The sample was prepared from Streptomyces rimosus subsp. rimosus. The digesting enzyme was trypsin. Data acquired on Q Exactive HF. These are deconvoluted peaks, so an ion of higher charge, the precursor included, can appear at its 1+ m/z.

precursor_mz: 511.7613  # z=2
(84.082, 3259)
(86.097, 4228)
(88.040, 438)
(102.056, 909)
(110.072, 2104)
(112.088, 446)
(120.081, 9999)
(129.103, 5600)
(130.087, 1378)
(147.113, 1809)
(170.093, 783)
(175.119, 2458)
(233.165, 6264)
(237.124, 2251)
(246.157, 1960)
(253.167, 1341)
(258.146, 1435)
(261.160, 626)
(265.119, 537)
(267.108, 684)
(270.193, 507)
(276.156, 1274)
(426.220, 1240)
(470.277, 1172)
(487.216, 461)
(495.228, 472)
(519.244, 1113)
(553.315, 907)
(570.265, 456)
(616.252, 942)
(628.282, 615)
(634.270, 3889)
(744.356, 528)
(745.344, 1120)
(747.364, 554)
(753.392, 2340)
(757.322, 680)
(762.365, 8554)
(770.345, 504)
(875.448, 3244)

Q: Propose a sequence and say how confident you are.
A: FLKDNEEK
Conf.: 99%

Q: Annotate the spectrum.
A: 147.113 y1 | 276.156 y2 | 519.244 y4 | 634.270 y5 | 762.365 y6 | 875.448 y7 | 261.160 b2 | 747.364 b6 | 129.103 y1-H2O | 130.087 y1-NH3 | 258.146 y2-H2O | 744.356 y6-H2O | 745.344 y6-NH3 | 233.165 a2 | 487.216 KDNE internal | 84.082 imm K-NH3 | 86.097 imm L/I | 88.040 imm D | 102.056 imm E | 120.081 imm F

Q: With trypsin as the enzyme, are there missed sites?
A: 1 (after K3).